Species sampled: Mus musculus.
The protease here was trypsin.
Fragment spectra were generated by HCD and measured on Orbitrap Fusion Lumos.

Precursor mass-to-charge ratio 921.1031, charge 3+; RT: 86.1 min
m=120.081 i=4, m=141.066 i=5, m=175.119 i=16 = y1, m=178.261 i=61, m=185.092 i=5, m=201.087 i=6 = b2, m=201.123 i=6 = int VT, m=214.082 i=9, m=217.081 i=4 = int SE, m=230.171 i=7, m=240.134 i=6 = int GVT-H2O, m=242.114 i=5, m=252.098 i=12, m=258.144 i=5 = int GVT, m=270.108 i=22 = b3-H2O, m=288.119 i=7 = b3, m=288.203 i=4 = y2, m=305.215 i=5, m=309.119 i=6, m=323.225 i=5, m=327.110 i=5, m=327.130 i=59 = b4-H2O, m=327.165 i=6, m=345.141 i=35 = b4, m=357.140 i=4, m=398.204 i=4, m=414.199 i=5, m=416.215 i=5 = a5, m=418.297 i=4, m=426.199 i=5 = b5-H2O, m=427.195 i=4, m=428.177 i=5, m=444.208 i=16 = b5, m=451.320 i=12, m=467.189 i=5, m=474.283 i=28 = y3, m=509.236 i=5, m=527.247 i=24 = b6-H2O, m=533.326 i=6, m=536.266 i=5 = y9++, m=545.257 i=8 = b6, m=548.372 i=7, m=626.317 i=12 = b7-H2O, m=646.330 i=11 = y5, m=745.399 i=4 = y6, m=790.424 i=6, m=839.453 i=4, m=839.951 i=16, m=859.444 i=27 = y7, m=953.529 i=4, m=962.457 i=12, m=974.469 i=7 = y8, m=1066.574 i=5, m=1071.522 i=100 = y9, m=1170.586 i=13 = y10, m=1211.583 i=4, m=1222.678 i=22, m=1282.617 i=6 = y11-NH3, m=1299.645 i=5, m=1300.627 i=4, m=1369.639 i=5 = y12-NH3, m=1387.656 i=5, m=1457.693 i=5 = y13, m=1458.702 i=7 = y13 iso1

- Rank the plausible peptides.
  {"[Acetyl]-ASSGVTVSAAGSASEASEVPDNVGDWLR": "99%"}

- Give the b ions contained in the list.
  b2, b3, b4, b5 and b6.